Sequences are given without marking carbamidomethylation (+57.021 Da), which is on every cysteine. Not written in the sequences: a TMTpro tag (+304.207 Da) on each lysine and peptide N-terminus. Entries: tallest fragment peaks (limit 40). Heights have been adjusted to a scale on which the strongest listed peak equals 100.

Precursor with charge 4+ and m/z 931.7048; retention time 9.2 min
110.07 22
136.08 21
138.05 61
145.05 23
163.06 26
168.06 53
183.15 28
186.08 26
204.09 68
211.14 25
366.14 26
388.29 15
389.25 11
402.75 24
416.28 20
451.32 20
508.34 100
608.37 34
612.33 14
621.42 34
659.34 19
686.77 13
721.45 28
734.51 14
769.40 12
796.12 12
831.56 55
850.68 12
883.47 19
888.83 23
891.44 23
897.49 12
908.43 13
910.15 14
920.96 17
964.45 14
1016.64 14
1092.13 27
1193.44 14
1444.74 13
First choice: unassigned
Precursor neutral mass: 3722.790 Da

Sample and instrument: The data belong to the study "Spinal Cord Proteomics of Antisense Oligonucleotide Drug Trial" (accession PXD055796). Taxon: Homo sapiens. Sample details: run type: fraction series; material: spinal cord tissue; extract: high-pH reversed-phase peptide fraction; fraction: 05. The protease used was trypsin. Instrument: Orbitrap Astral; fragmentation: HCD.